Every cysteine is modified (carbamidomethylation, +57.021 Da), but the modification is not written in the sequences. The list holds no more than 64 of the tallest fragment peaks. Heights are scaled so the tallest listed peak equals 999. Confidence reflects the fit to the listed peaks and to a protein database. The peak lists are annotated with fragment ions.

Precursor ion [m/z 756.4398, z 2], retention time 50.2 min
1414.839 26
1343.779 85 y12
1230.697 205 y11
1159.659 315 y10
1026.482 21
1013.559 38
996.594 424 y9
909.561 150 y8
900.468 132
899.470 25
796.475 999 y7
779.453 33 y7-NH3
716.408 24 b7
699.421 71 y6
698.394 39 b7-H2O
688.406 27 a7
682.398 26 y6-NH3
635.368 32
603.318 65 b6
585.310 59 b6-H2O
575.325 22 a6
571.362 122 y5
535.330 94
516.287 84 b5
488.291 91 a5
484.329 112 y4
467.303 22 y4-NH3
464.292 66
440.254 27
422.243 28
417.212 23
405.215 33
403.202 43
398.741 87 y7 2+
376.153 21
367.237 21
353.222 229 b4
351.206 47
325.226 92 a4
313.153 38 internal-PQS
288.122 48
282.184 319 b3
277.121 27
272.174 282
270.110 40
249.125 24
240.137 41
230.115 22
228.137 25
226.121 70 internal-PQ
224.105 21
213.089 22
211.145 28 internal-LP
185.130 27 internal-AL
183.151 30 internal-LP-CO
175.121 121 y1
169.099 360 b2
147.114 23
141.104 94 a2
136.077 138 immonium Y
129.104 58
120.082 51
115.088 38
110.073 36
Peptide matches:
1) PALAYSLPQSPIVR - confident
Modifications: none
Elemental formula: C70H114N18O19
Calculated monoisotopic mass: 1510.8508 Da
Bond coverage: 10 of 13
Protein match: Glycosylated lysosomal membrane protein (GLMP, Q8WWB7)
Protein positions: 307-320
Organism: Homo sapiens

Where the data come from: Source organism: Homo sapiens. Fragmented using HCD.